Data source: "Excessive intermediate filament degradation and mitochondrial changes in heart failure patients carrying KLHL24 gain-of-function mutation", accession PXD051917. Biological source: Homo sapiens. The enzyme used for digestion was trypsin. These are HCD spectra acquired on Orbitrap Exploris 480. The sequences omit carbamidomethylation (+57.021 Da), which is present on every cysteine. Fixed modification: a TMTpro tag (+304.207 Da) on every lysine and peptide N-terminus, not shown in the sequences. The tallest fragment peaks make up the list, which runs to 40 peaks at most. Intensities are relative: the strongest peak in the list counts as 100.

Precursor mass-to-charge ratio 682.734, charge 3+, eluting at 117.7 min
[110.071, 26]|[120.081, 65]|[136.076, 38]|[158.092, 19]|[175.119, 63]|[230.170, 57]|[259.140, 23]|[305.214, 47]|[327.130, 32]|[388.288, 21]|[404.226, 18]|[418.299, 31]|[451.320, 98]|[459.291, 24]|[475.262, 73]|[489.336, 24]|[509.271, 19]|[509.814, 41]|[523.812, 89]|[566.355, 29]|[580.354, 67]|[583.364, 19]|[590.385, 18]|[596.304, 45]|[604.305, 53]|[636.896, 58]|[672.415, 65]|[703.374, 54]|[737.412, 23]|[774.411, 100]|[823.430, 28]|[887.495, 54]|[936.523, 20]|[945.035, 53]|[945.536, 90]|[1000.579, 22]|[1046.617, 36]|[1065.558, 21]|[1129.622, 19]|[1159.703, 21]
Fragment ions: 175.119 [y1], 404.226 [y4], 475.262 [y5], 604.305 [y6], 703.374 [y7], 774.411 [y8], 887.495 [y9], 1000.579 [y10], 1129.622 [y11], 459.291 [b5^2+], 1046.617 [b6], 523.812 [b6^2+], 1159.703 [b7], 580.354 [b7^2+], 636.896 [b8^2+], 672.415 [b9^2+], 158.092 [y1-NH3], 259.140 [y2-NH3], 305.214 [whole tag]
Candidates, best first: {"RLTLEELLAVEAGATR": "98%"}
Mods: only the fixed ones
Chemical formula: C83[13C]7H157N23[15N]2O28
Monoisotopic mass: 2045.1805 Da
Intensity explained: 53%
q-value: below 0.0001
Species: Homo sapiens
Neutral mass: 2045.180 Da
Probably co-isolated: GM[Oxidation]SLNLEPDNVGVVVFGNDK [z=4] - 451.320 [y1], 509.271 [b2], 596.304 [b3], 737.412 [y4], 823.430 [b5], 1065.558 [b7]